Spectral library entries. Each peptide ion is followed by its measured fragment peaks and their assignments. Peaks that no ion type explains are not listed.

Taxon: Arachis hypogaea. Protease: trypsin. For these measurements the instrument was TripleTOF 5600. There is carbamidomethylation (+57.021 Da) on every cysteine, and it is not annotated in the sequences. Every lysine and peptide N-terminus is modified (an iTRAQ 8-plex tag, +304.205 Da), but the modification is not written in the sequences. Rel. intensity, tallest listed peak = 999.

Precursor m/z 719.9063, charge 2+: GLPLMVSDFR
158.094 / 26 "y_1-NH3+"; 175.121 / 109 "y_1+"; 305.160 / 24 "y_2-NH3+"; 322.190 / 612 "y_2+"; 362.234 / 270 "b_1+"; 447.329 / 160 "a_2+"; 475.322 / 275 "b_2+"; 606.294 / 12 "y_5-NH3+";
623.326 / 16 "y_5+"; 685.449 / 29 "b_4+"; 754.360 / 21 "y_6+"; 816.501 / 35 "b_5+"; 915.551 / 11 "b_6+"; 947.487 / 22 "y_8-NH3+"; 964.502 / 370 "y_8+"; 1077.563 / 28 "y_9+";
1117.608 / 114 "b_8+"; 1438.812 / 999 "precursor+"
Reliability: 99%

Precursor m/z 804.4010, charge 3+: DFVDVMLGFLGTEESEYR
104.054 / 80 "imm M"; 136.077 / 187 "imm Y"; 175.122 / 232 "y_1+"; 305.214 / 79 "cleaved tag"; 321.159 / 195 "y_2-NH3+"; 338.184 / 205 "y_2+"; 420.241 / 544 "b_1+"; 467.227 / 70 "y_3+";
539.308 / 124 "a_2+"; 554.267 / 304 "y_4+"; 567.312 / 339 "b_2+"; 638.389 / 90 "a_3+"; 666.381 / 263 "b_3+"; 763.391 / 75 "b_4-H2O+"; 781.400 / 870 "b_4+"; 812.343 / 151 "y_6+";
852.482 / 117 "a_5+"; 862.453 / 82 "b_5-H2O+"; 880.468 / 999 "b_5+"; 913.378 / 135 "y_7+"; 952.416 / 80 "y_8-H2O+"; 953.388 / 124 "y_8-NH3+"; 970.415 / 209 "y_8+"; 983.515 / 73 "a_6+";
993.504 / 75 "b_6-H2O+"; 1011.509 / 98 "b_6+"; 1083.483 / 150 "y_9+"; 1124.599 / 88 "b_7+"; 1269.567 / 158 "y_11-H2O+"; 1287.609 / 213 "y_11+"
Reliability: 99%